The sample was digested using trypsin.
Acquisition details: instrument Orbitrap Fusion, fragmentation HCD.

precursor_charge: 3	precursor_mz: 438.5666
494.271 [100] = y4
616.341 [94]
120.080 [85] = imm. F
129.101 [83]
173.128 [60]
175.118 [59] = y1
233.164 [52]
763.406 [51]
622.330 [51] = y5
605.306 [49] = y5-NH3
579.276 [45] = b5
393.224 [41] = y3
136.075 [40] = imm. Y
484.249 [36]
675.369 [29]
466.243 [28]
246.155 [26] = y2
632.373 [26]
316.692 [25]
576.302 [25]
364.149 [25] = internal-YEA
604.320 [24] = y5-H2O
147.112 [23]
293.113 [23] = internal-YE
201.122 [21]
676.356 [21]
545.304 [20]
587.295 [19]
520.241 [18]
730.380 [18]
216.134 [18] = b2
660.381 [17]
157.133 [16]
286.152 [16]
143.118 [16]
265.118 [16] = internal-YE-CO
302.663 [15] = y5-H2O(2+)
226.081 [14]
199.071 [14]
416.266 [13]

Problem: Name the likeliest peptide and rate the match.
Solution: SKYEALQTFAR, very high, 99%